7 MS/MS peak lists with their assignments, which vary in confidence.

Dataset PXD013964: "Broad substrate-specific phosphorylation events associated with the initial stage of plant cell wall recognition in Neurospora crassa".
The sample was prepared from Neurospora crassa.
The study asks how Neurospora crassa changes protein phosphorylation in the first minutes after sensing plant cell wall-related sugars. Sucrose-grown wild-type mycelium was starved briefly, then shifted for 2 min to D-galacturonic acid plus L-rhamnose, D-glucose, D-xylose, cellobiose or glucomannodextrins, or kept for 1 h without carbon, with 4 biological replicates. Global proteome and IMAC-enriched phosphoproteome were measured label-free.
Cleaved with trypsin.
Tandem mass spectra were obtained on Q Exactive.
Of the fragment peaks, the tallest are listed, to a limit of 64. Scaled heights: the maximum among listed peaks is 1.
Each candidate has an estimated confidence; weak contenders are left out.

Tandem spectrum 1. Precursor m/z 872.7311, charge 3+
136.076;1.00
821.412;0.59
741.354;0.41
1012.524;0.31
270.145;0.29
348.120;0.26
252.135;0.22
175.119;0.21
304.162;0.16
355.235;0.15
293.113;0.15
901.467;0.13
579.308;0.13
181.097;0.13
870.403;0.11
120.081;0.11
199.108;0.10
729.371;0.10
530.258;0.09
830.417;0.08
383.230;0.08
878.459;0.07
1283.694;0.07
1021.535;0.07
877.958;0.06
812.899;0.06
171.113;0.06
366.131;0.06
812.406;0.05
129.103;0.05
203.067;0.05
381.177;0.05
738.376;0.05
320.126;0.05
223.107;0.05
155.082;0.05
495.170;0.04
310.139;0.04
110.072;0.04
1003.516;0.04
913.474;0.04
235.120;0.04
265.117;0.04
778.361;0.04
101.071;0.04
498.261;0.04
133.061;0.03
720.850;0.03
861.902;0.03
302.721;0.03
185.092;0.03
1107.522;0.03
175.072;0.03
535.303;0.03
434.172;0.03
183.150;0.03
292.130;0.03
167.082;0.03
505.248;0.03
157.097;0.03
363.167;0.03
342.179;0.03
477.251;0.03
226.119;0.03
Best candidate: DSYEPTAIPSPPRPWT[Phospho]PNPEER (confidence 95%)
Labelled peaks:
136.076;1.00 = imm. Y
821.412;0.59 = y14-H3PO4^2+
741.354;0.41 = y6
1012.524;0.31 = y18-H3PO4^2+
270.145;0.29 = int. PTA
348.120;0.26 = b3-H2O
252.135;0.22 = int. PTA-H2O
175.119;0.21 = y1
304.162;0.16 = y2
355.235;0.15 = unassigned
293.113;0.15 = int. YE
901.467;0.13 = unassigned
579.308;0.13 = unassigned
181.097;0.13 = int. PT-H2O
870.403;0.11 = y14^2+
120.081;0.11 = unassigned
199.108;0.10 = int. PT
729.371;0.10 = y12-H3PO4^2+
530.258;0.09 = y4
830.417;0.08 = unassigned
383.230;0.08 = int. PTAI
878.459;0.07 = y15-H3PO4^2+ isotope
1283.694;0.07 = unassigned
1021.535;0.07 = unassigned
877.958;0.06 = y15-H3PO4^2+
812.899;0.06 = unassigned
171.113;0.06 = int. PT-CO
366.131;0.06 = b3
812.406;0.05 = unassigned
129.103;0.05 = unassigned
203.067;0.05 = b2
381.177;0.05 = unassigned
738.376;0.05 = unassigned
320.126;0.05 = unassigned
223.107;0.05 = unassigned
155.082;0.05 = unassigned
495.170;0.04 = b4
310.139;0.04 = unassigned
110.072;0.04 = unassigned
1003.516;0.04 = unassigned
913.474;0.04 = y16-H3PO4^2+
235.120;0.04 = unassigned
265.117;0.04 = int. YE-CO
778.361;0.04 = y12^2+
101.071;0.04 = unassigned
498.261;0.04 = unassigned
133.061;0.03 = unassigned
720.850;0.03 = unassigned
861.902;0.03 = unassigned
302.721;0.03 = unassigned
185.092;0.03 = int. PS
1107.522;0.03 = y9-H3PO4
175.072;0.03 = a2
535.303;0.03 = int. PSPPR
434.172;0.03 = unassigned
183.150;0.03 = unassigned
292.130;0.03 = unassigned
167.082;0.03 = int. PS-H2O
505.248;0.03 = unassigned
157.097;0.03 = int. PS-CO
363.167;0.03 = unassigned
342.179;0.03 = unassigned
477.251;0.03 = unassigned
226.119;0.03 = unassigned

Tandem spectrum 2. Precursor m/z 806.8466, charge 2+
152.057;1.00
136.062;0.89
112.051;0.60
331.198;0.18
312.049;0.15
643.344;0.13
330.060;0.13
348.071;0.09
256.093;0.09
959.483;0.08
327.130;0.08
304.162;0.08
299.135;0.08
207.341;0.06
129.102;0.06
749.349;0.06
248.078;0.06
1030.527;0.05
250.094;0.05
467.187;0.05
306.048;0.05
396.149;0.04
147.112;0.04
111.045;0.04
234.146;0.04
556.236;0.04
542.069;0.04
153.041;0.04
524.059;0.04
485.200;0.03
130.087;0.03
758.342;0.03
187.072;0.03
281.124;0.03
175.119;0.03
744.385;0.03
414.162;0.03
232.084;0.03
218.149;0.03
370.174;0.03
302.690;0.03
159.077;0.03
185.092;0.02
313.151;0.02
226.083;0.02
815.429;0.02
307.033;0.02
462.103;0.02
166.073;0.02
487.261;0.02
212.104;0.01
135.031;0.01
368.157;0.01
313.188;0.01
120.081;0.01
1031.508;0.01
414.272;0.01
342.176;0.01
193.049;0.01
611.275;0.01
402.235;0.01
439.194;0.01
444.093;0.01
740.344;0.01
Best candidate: DASAS[Phospho]AAGSATPSGAPSK (confidence 70%); DAS[Phospho]ASAAGSATPSGAPSK (confidence 25%)
Labelled peaks for the leading candidate:
152.057;1.00 = unassigned
136.062;0.89 = unassigned
112.051;0.60 = unassigned
331.198;0.18 = y3
312.049;0.15 = unassigned
643.344;0.13 = y7
330.060;0.13 = unassigned
348.071;0.09 = unassigned
256.093;0.09 = b3-H2O
959.483;0.08 = y11
327.130;0.08 = b4-H2O
304.162;0.08 = unassigned
299.135;0.08 = unassigned
207.341;0.06 = unassigned
129.102;0.06 = y1-H2O
749.349;0.06 = unassigned
248.078;0.06 = unassigned
1030.527;0.05 = y12
250.094;0.05 = unassigned
467.187;0.05 = unassigned
306.048;0.05 = unassigned
396.149;0.04 = unassigned
147.112;0.04 = y1
111.045;0.04 = unassigned
234.146;0.04 = y2
556.236;0.04 = b7-H3PO4
542.069;0.04 = unassigned
153.041;0.04 = unassigned
524.059;0.04 = unassigned
485.200;0.03 = b6-H3PO4
130.087;0.03 = y1-NH3
758.342;0.03 = unassigned
187.072;0.03 = b2
281.124;0.03 = unassigned
175.119;0.03 = unassigned
744.385;0.03 = y8
414.162;0.03 = b5-H3PO4
232.084;0.03 = unassigned
218.149;0.03 = unassigned
370.174;0.03 = unassigned
302.690;0.03 = unassigned
159.077;0.03 = a2
185.092;0.02 = unassigned
313.151;0.02 = unassigned
226.083;0.02 = unassigned
815.429;0.02 = y9
307.033;0.02 = unassigned
462.103;0.02 = unassigned
166.073;0.02 = unassigned
487.261;0.02 = unassigned
212.104;0.01 = unassigned
135.031;0.01 = unassigned
368.157;0.01 = unassigned
313.188;0.01 = y3-H2O
120.081;0.01 = unassigned
1031.508;0.01 = unassigned
414.272;0.01 = unassigned
342.176;0.01 = unassigned
193.049;0.01 = unassigned
611.275;0.01 = unassigned
402.235;0.01 = y4
439.194;0.01 = unassigned
444.093;0.01 = unassigned
740.344;0.01 = unassigned

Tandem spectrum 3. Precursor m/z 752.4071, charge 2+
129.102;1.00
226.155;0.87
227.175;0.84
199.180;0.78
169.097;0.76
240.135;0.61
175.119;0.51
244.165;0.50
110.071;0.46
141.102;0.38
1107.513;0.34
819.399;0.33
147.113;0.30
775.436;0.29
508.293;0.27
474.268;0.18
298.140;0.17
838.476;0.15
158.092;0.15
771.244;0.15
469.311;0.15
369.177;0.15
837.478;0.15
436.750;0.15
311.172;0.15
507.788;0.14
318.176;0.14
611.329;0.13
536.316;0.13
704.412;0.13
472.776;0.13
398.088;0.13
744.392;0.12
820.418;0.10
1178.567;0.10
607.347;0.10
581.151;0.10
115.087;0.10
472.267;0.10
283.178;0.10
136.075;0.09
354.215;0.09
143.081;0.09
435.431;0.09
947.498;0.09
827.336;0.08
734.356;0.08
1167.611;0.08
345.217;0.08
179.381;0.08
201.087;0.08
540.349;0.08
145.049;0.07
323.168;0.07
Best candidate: LIVAGGGGPGNHGVGNK (confidence 90%)
Labelled peaks:
129.102;1.00 = y1-H2O
226.155;0.87 = unassigned
227.175;0.84 = b2
199.180;0.78 = a2
169.097;0.76 = unassigned
240.135;0.61 = unassigned
175.119;0.51 = unassigned
244.165;0.50 = unassigned
110.071;0.46 = imm. H
141.102;0.38 = unassigned
1107.513;0.34 = y13
819.399;0.33 = unassigned
147.113;0.30 = y1
775.436;0.29 = unassigned
508.293;0.27 = unassigned
474.268;0.18 = y5
298.140;0.17 = unassigned
838.476;0.15 = unassigned
158.092;0.15 = unassigned
771.244;0.15 = unassigned
469.311;0.15 = unassigned
369.177;0.15 = unassigned
837.478;0.15 = unassigned
436.750;0.15 = unassigned
311.172;0.15 = unassigned
507.788;0.14 = unassigned
318.176;0.14 = y3
611.329;0.13 = y6
536.316;0.13 = unassigned
704.412;0.13 = b9-H2O
472.776;0.13 = unassigned
398.088;0.13 = unassigned
744.392;0.12 = unassigned
820.418;0.10 = unassigned
1178.567;0.10 = y14
607.347;0.10 = b8-H2O
581.151;0.10 = unassigned
115.087;0.10 = unassigned
472.267;0.10 = unassigned
283.178;0.10 = unassigned
136.075;0.09 = unassigned
354.215;0.09 = unassigned
143.081;0.09 = unassigned
435.431;0.09 = unassigned
947.498;0.09 = unassigned
827.336;0.08 = unassigned
734.356;0.08 = unassigned
1167.611;0.08 = unassigned
345.217;0.08 = unassigned
179.381;0.08 = unassigned
201.087;0.08 = unassigned
540.349;0.08 = unassigned
145.049;0.07 = unassigned
323.168;0.07 = unassigned

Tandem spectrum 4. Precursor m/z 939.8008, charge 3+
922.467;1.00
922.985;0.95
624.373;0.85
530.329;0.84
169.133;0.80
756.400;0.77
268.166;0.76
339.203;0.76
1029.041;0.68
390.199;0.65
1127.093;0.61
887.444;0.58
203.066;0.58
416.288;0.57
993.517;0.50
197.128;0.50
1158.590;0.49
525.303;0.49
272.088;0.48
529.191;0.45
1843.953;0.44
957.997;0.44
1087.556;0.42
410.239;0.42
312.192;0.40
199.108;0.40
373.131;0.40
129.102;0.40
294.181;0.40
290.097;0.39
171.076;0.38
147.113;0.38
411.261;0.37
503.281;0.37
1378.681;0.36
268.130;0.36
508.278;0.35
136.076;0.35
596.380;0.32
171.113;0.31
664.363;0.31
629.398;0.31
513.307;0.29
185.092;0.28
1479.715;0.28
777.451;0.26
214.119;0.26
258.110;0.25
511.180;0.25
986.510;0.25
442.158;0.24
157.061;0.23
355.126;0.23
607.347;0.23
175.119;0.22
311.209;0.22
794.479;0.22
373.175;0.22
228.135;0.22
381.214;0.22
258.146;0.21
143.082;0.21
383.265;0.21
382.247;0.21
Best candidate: SDSTSSPVAAAPSTAMTRPVSEALLNEK (confidence 90%)
Labelled peaks:
922.467;1.00 = unassigned
922.985;0.95 = unassigned
624.373;0.85 = unassigned
530.329;0.84 = unassigned
169.133;0.80 = unassigned
756.400;0.77 = unassigned
268.166;0.76 = int. PVA
339.203;0.76 = int. PVAA
1029.041;0.68 = y20^2+
390.199;0.65 = y3
1127.093;0.61 = y22^2+
887.444;0.58 = unassigned
203.066;0.58 = b2
416.288;0.57 = unassigned
993.517;0.50 = y19^2+
197.128;0.50 = unassigned
1158.590;0.49 = unassigned
525.303;0.49 = unassigned
272.088;0.48 = b3-H2O
529.191;0.45 = unassigned
1843.953;0.44 = y17
957.997;0.44 = y18^2+
1087.556;0.42 = unassigned
410.239;0.42 = int. PVAAA
312.192;0.40 = unassigned
199.108;0.40 = unassigned
373.131;0.40 = b4-H2O
129.102;0.40 = y1-H2O
294.181;0.40 = unassigned
290.097;0.39 = b3
171.076;0.38 = unassigned
147.113;0.38 = y1
411.261;0.37 = unassigned
503.281;0.37 = y4
1378.681;0.36 = unassigned
268.130;0.36 = unassigned
508.278;0.35 = unassigned
136.076;0.35 = unassigned
596.380;0.32 = unassigned
171.113;0.31 = unassigned
664.363;0.31 = unassigned
629.398;0.31 = unassigned
513.307;0.29 = unassigned
185.092;0.28 = unassigned
1479.715;0.28 = unassigned
777.451;0.26 = unassigned
214.119;0.26 = int. AAA
258.110;0.25 = unassigned
511.180;0.25 = unassigned
986.510;0.25 = unassigned
442.158;0.24 = unassigned
157.061;0.23 = unassigned
355.126;0.23 = unassigned
607.347;0.23 = unassigned
175.119;0.22 = unassigned
311.209;0.22 = unassigned
794.479;0.22 = unassigned
373.175;0.22 = y3-NH3
228.135;0.22 = unassigned
381.214;0.22 = unassigned
258.146;0.21 = y2-H2O
143.082;0.21 = unassigned
383.265;0.21 = unassigned
382.247;0.21 = unassigned

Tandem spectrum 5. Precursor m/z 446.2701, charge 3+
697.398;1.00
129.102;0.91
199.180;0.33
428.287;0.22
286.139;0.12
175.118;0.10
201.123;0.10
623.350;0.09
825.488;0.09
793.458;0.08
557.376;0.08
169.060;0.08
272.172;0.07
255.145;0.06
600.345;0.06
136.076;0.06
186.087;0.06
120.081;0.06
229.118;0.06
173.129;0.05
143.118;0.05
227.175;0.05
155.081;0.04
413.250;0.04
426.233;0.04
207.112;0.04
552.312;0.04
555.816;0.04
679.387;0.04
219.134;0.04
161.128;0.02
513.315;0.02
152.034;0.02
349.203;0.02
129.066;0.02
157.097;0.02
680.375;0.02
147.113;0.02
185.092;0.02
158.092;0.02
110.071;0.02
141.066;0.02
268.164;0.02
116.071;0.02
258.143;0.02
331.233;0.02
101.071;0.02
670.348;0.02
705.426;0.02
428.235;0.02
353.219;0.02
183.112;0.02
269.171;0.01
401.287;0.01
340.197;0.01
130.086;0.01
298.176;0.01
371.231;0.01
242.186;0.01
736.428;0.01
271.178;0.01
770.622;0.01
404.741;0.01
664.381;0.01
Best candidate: LLDGLKPSIQPR (confidence 99%)
Labelled peaks:
697.398;1.00 = y6
129.102;0.91 = unassigned
199.180;0.33 = a2
428.287;0.22 = unassigned
286.139;0.12 = int. LDG
175.118;0.10 = y1
201.123;0.10 = int. SI
623.350;0.09 = unassigned
825.488;0.09 = y7
793.458;0.08 = unassigned
557.376;0.08 = unassigned
169.060;0.08 = unassigned
272.172;0.07 = y2
255.145;0.06 = y2-NH3
600.345;0.06 = y5
136.076;0.06 = unassigned
186.087;0.06 = unassigned
120.081;0.06 = unassigned
229.118;0.06 = int. LD
173.129;0.05 = int. SI-CO
143.118;0.05 = unassigned
227.175;0.05 = b2
155.081;0.04 = unassigned
413.250;0.04 = y7^2+
426.233;0.04 = int. PSIQ
207.112;0.04 = unassigned
552.312;0.04 = unassigned
555.816;0.04 = y10^2+
679.387;0.04 = y6-H2O
219.134;0.04 = unassigned
161.128;0.02 = unassigned
513.315;0.02 = y4
152.034;0.02 = unassigned
349.203;0.02 = y6^2+
129.066;0.02 = unassigned
157.097;0.02 = int. PS-CO
680.375;0.02 = y6-NH3
147.113;0.02 = unassigned
185.092;0.02 = int. PS
158.092;0.02 = y1-NH3
110.071;0.02 = unassigned
141.066;0.02 = unassigned
268.164;0.02 = unassigned
116.071;0.02 = unassigned
258.143;0.02 = unassigned
331.233;0.02 = unassigned
101.071;0.02 = imm. Q
670.348;0.02 = unassigned
705.426;0.02 = unassigned
428.235;0.02 = unassigned
353.219;0.02 = unassigned
183.112;0.02 = int. SI-H2O
269.171;0.01 = unassigned
401.287;0.01 = unassigned
340.197;0.01 = y6-H2O^2+
130.086;0.01 = unassigned
298.176;0.01 = int. PSI
371.231;0.01 = unassigned
242.186;0.01 = int. LK
736.428;0.01 = unassigned
271.178;0.01 = unassigned
770.622;0.01 = unassigned
404.741;0.01 = y7-NH3^2+
664.381;0.01 = unassigned

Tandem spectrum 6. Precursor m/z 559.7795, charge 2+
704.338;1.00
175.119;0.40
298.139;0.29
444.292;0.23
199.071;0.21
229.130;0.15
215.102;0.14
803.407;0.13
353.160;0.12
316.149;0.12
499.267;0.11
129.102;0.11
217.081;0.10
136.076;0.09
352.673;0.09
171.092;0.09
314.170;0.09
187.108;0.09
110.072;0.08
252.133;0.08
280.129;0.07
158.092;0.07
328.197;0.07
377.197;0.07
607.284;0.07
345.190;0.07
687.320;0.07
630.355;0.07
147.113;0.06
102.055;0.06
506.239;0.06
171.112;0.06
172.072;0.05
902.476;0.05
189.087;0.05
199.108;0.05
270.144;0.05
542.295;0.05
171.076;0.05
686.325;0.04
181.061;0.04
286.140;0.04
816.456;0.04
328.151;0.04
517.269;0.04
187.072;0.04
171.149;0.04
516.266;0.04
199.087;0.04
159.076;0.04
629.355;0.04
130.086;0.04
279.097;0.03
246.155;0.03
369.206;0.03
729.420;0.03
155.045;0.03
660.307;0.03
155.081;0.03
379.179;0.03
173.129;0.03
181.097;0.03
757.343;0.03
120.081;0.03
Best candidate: ESVVPTEMAR (confidence 99%)
Labelled peaks:
704.338;1.00 = y6
175.119;0.40 = y1
298.139;0.29 = b3-H2O
444.292;0.23 = unassigned
199.071;0.21 = b2-H2O
229.130;0.15 = y2-NH3
215.102;0.14 = unassigned
803.407;0.13 = y7
353.160;0.12 = unassigned
316.149;0.12 = b3
499.267;0.11 = unassigned
129.102;0.11 = unassigned
217.081;0.10 = b2
136.076;0.09 = unassigned
352.673;0.09 = y6^2+
171.092;0.09 = unassigned
314.170;0.09 = unassigned
187.108;0.09 = int. SV
110.072;0.08 = unassigned
252.133;0.08 = unassigned
280.129;0.07 = unassigned
158.092;0.07 = y1-NH3
328.197;0.07 = unassigned
377.197;0.07 = y3
607.284;0.07 = y5
345.190;0.07 = unassigned
687.320;0.07 = y6-NH3
630.355;0.07 = unassigned
147.113;0.06 = unassigned
102.055;0.06 = a1
506.239;0.06 = y4
171.112;0.06 = int. PT-CO
172.072;0.05 = unassigned
902.476;0.05 = y8
189.087;0.05 = a2
199.108;0.05 = int. PT
270.144;0.05 = unassigned
542.295;0.05 = unassigned
171.076;0.05 = unassigned
686.325;0.04 = y6-H2O
181.061;0.04 = unassigned
286.140;0.04 = unassigned
816.456;0.04 = unassigned
328.151;0.04 = int. PTE
517.269;0.04 = unassigned
187.072;0.04 = unassigned
171.149;0.04 = unassigned
516.266;0.04 = unassigned
199.087;0.04 = unassigned
159.076;0.04 = unassigned
629.355;0.04 = unassigned
130.086;0.04 = unassigned
279.097;0.03 = unassigned
246.155;0.03 = y2
369.206;0.03 = unassigned
729.420;0.03 = unassigned
155.045;0.03 = unassigned
660.307;0.03 = unassigned
155.081;0.03 = unassigned
379.179;0.03 = unassigned
173.129;0.03 = unassigned
181.097;0.03 = int. PT-H2O
757.343;0.03 = unassigned
120.081;0.03 = unassigned

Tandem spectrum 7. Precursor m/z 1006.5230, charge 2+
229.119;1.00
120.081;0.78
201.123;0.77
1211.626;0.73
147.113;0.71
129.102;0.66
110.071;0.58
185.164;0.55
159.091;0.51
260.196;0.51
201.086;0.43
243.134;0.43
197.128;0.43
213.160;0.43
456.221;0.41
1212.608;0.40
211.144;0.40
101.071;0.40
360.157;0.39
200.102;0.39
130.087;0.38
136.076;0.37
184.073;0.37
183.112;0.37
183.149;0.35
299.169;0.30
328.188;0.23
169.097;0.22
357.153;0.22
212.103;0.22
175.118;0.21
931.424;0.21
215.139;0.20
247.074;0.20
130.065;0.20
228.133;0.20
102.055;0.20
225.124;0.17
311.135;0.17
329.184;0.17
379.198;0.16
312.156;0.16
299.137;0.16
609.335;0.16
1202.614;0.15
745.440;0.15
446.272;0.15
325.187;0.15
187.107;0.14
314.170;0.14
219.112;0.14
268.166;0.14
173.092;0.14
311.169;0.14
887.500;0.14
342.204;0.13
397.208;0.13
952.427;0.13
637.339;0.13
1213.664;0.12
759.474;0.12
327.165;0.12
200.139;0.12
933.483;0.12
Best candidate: EVVSWTVPVAGMFYWLK (confidence 90%)
Labelled peaks:
229.119;1.00 = b2
120.081;0.78 = imm. F
201.123;0.77 = a2
1211.626;0.73 = y10
147.113;0.71 = y1
129.102;0.66 = y1-H2O
110.071;0.58 = unassigned
185.164;0.55 = unassigned
159.091;0.51 = imm. W
260.196;0.51 = y2
201.086;0.43 = unassigned
243.134;0.43 = unassigned
197.128;0.43 = unassigned
213.160;0.43 = unassigned
456.221;0.41 = unassigned
1212.608;0.40 = unassigned
211.144;0.40 = unassigned
101.071;0.40 = unassigned
360.157;0.39 = unassigned
200.102;0.39 = unassigned
130.087;0.38 = y1-NH3
136.076;0.37 = imm. Y
184.073;0.37 = unassigned
183.112;0.37 = unassigned
183.149;0.35 = unassigned
299.169;0.30 = unassigned
328.188;0.23 = b3
169.097;0.22 = unassigned
357.153;0.22 = unassigned
212.103;0.22 = unassigned
175.118;0.21 = unassigned
931.424;0.21 = unassigned
215.139;0.20 = unassigned
247.074;0.20 = unassigned
130.065;0.20 = unassigned
228.133;0.20 = int. VAG
102.055;0.20 = a1
225.124;0.17 = unassigned
311.135;0.17 = unassigned
329.184;0.17 = unassigned
379.198;0.16 = unassigned
312.156;0.16 = unassigned
299.137;0.16 = unassigned
609.335;0.16 = y4
1202.614;0.15 = unassigned
745.440;0.15 = unassigned
446.272;0.15 = y3
325.187;0.15 = int. PVAG
187.107;0.14 = unassigned
314.170;0.14 = unassigned
219.112;0.14 = unassigned
268.166;0.14 = int. PVA
173.092;0.14 = unassigned
311.169;0.14 = unassigned
887.500;0.14 = unassigned
342.204;0.13 = unassigned
397.208;0.13 = b4-H2O
952.427;0.13 = unassigned
637.339;0.13 = unassigned
1213.664;0.12 = unassigned
759.474;0.12 = unassigned
327.165;0.12 = unassigned
200.139;0.12 = unassigned
933.483;0.12 = y16-NH3^2+